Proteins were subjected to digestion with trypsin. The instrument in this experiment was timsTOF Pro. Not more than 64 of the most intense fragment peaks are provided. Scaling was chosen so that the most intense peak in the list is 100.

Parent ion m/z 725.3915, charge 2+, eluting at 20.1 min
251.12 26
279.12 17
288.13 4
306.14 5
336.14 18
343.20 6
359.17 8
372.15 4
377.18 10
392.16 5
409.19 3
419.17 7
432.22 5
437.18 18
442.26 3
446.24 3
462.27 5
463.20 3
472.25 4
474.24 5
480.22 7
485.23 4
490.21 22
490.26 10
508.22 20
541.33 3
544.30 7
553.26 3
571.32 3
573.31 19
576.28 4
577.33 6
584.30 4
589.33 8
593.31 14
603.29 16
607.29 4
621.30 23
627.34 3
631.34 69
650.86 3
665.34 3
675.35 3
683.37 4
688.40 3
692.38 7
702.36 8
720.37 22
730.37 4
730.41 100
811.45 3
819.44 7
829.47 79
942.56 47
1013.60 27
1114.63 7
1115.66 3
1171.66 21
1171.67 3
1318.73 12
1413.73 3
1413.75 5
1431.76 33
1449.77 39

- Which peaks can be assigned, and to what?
  631.34 -> y6 | 730.41 -> y7 +V | 829.47 -> y8 +V | 942.56 -> y9 +L | 1013.60 -> y10 +A | 1114.63 -> y11 +T | 1171.67 -> y12 +G | 1318.73 -> y13 +F | 279.12 -> b2 +MF | 336.14 -> b3 +G | 437.18 -> b4 +T | 508.22 -> b5 +A | 621.30 -> b6 +L | 720.37 -> b7 +V | 819.44 -> b8 +V | 442.26 -> y4-H2O | 577.33 -> y12-H2O 2+ | 650.86 -> y13-H2O 2+ | 419.17 -> b4-H2O | 490.21 -> b5-H2O | 603.29 -> b6-H2O | 702.36 -> b7-H2O | 251.12 -> a2 | 409.19 -> a4 | 480.22 -> a5 | 593.31 -> a6 | 692.38 -> a7 | 1449.77 -> p | 288.13 -> int. FGT-H2O | 306.14 -> int. FGT | 343.20 -> int. GTAL | 372.15 -> int. GNEA | 377.18 -> int. FGTA

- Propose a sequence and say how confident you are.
  MFGTALVVGNEAIK [0.99]

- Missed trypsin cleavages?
  Missed sites: 0.

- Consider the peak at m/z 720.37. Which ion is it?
  You are looking at b7 at m/z 720.37, which corresponds to the first 7 residues (MFGTALV), charge 1+.

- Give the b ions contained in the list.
  b2, b3, b4, b5, b6, b7 and b8.

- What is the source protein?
  Phosphate acetyltransferase (Amuc_1428, B2UKX7), residues 337 to 350.